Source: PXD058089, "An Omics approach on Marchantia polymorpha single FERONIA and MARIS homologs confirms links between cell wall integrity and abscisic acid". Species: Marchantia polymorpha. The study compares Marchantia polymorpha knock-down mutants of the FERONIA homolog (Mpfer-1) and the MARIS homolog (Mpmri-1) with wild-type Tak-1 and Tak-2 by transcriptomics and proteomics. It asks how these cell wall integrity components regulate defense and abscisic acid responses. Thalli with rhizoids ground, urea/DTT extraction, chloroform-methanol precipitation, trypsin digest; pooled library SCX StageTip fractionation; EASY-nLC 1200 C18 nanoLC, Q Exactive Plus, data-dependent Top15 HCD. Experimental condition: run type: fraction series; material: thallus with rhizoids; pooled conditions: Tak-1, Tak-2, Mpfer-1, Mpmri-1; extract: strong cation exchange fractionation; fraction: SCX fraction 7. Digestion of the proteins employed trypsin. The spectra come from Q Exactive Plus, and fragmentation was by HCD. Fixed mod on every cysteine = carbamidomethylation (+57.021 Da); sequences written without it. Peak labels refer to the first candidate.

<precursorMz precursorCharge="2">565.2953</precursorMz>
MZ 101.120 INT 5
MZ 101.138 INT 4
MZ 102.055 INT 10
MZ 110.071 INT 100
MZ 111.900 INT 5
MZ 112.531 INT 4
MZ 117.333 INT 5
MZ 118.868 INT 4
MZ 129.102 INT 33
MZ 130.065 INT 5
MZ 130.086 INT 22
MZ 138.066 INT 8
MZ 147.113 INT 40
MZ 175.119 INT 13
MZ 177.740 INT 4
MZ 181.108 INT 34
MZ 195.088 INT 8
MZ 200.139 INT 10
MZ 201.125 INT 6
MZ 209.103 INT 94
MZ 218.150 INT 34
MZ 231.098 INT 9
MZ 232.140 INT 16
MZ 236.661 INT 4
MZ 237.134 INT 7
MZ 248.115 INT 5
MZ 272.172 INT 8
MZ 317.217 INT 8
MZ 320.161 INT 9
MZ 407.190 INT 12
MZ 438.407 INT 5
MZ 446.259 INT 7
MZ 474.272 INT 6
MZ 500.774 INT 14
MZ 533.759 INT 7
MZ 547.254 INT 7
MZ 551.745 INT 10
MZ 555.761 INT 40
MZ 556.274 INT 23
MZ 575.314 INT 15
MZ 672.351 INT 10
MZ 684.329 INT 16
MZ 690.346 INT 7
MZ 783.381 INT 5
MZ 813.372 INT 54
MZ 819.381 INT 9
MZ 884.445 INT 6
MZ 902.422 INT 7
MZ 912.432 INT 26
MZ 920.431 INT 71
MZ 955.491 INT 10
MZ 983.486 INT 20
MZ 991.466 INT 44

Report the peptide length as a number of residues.
Residue count: 10.

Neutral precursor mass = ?
With 1.00728 as the proton mass, (m/z − 1.00728) × 2 = 1128.576 Da.

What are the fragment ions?
m/z 147.113: y1 +K
m/z 218.150: y2 +A
m/z 317.217: y3 +V
m/z 446.259: y4 +E
m/z 672.351: y6 +PE
m/z 500.774: y9++ +RAT
m/z 684.329: b6
m/z 813.372: b7 +E
m/z 407.190: b7++
m/z 912.432: b8 +V
m/z 983.486: b9 +A
m/z 129.102: y1-H2O
m/z 130.086: y1-NH3
m/z 200.139: y2-H2O
m/z 201.125: y2-NH3
m/z 102.055: a1
m/z 884.445: a8

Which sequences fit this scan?
ERATPEEVAK 0.99
Probable second peptide in the scan: HATEDTIEGR, 2+, precursor 564.77. Ions: y1 175.119, b2 209.103, y2 232.140, y5 575.314, y7 819.381, y8 920.431, y9 991.466